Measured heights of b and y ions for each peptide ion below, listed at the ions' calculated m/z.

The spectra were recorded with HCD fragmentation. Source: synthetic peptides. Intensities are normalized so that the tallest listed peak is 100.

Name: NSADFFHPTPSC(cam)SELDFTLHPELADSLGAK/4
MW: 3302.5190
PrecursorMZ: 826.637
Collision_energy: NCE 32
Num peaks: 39
147.113 14 y1
202.082 33 b2
218.150 7 y2
273.119 10 b3
275.171 13 y3
388.146 6 b4
388.255 4 y4
475.287 19 y5
500.769 6 y10 2+
535.215 3 b5
569.299 13 y11 2+
661.352 6 y7
676.364 4 y13 2+
749.899 17 y14 2+
763.035 12 y21 3+
774.436 9 y8
789.320 5 b14 2+
796.718 2 y22 3+
807.412 20 y15 2+
819.342 3 b7
863.954 14 y16 2+
874.755 4 y24 3+
903.478 5 y9
928.475 6 y17 2+
971.991 13 y18 2+
1000.531 100 y10
1011.143 7 y27 3+
1017.442 5 b9
1034.822 7 y28 3+
1052.007 6 y19 2+
1114.495 2 b10
1137.590 24 y11
1144.049 19 y21 2+
1194.573 7 y22 2+
1243.099 19 y23 2+
1250.674 4 y12
1351.722 5 y13
1498.790 3 y14
1613.817 5 y15

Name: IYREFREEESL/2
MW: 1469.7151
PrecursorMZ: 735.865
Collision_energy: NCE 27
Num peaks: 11
132.102 2 y1
219.134 7 y2
433.238 6 b6 2+
497.759 9 b7 2+
562.280 18 b8 2+
597.791 5 y9 2+
626.801 18 b9 2+
670.318 12 b10 2+
679.323 100 y10 2+
909.431 11 y7
1038.474 6 y8

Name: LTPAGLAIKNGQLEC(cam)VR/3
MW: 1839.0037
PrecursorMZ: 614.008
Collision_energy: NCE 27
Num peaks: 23
175.119 4 y1
215.139 20 b2
274.187 1 y2
338.676 1 y5 2+
383.229 1 b4
434.218 2 y3
552.285 9 y9 2+
563.261 8 y4
608.827 11 y10 2+
644.346 28 y11 2+
676.345 8 y5
700.888 8 y12 2+
729.398 65 y13 2+
764.917 31 y14 2+
783.919 1 b15 2+
813.443 100 y15 2+
861.425 5 y7
863.967 4 y16 2+
975.468 8 y8
1103.563 5 y9
1164.674 1 b12
1216.647 2 y10
1287.684 2 y11

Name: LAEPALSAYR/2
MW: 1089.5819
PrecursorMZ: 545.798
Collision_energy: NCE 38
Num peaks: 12
175.119 44 y1
185.128 74 b2
314.171 10 b3
338.182 5 y2
389.216 16 y7 2+
409.219 14 y3
496.251 48 y4
609.336 32 y5
680.373 38 y6
777.425 100 y7
906.468 14 y8
977.505 15 y9

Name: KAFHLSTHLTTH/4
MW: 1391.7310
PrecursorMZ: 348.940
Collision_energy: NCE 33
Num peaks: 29
156.077 100 y1
200.139 1 b2
236.132 2 y4 2+
242.637 2 b4 2+
257.124 18 y2
299.179 1 b5 2+
303.831 1 y8 3+
304.661 21 y5 2+
308.168 1 b8 3+
342.695 1 b6 2+
347.208 1 b3
349.517 17 y9 3+
355.185 6 y6 2+
358.172 19 y3
398.540 3 y10 3+
398.701 8 y7 2+
413.228 1 b11 3+
422.219 3 y11 3+
455.243 5 y8 2+
461.748 1 b8 2+
471.256 9 y4
484.267 3 b4
523.773 3 y9 2+
597.307 1 y10 2+
608.315 2 y5
709.363 1 y6
785.430 1 b7
796.395 2 y7
909.479 1 y8

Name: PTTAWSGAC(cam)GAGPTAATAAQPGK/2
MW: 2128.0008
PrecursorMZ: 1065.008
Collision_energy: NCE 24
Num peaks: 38
147.113 3 y1
204.134 2 y2
300.155 4 b3
301.187 100 y3
371.193 15 b4
429.246 14 y4
500.283 12 y5
557.272 17 b5
571.320 7 y6
644.304 11 b6
672.367 11 y7
701.325 3 b7
743.405 8 y8
772.362 12 b8
814.442 4 y9
879.915 5 y19 2+
915.434 3 y20 2+
932.393 8 b9
965.957 2 y21 2+
989.415 4 b10
1012.542 11 y11
1060.452 18 b11
1069.564 27 y12
1117.473 6 b12
1140.601 5 y13
1197.622 14 y14
1315.574 2 b14
1357.653 13 y15
1386.611 4 b15
1428.690 5 y16
1457.648 4 b16
1485.711 13 y17
1572.744 15 y18
1629.733 2 b18
1700.770 3 b19
1758.823 3 y19
1828.828 10 b20
1829.860 14 y20

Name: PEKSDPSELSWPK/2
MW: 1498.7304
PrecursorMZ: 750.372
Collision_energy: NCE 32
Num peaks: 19
147.113 19 y1
227.103 33 b2
244.166 100 y2
355.198 15 b3
430.245 15 y3
442.230 12 b4
517.277 13 y4
557.257 40 b5
630.361 9 y5
637.325 45 y11 2+
701.846 12 y12 2+
741.341 20 b7
943.488 81 y8
1058.515 17 y9
1070.500 9 b10
1145.547 46 y10
1256.579 20 b11
1273.642 19 y11
1402.685 5 y12

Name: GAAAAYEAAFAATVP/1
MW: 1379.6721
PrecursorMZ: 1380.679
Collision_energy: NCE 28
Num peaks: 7
342.177 19 b5
634.283 30 b7
705.320 42 b8
776.357 85 b9
923.426 100 b10
994.463 89 b11
1065.500 32 b12

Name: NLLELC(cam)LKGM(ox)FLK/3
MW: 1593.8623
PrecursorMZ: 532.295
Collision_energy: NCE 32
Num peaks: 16
147.113 46 y1
204.136 7 y3 2+
228.134 37 b2
260.197 12 y2
341.218 10 b3
407.265 8 y3
506.770 28 y8 2+
563.312 57 y9 2+
611.322 36 y5
627.833 58 y10 2+
684.375 100 y11 2+
739.417 26 y6
740.917 8 y12 2+
852.501 15 y7
1012.532 20 y8
1125.616 8 y9

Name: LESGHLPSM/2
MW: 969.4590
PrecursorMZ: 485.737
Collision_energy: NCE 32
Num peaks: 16
150.058 37 y1
237.090 23 y2
243.134 56 b2
262.627 1 b5 2+
319.169 2 b6 2+
330.166 2 b3
334.143 52 y3
447.227 21 y4
524.246 100 b5
584.286 6 y5
637.330 40 b6
641.308 4 y6
728.340 46 y7
734.383 4 b7
821.415 11 b8
857.382 23 y8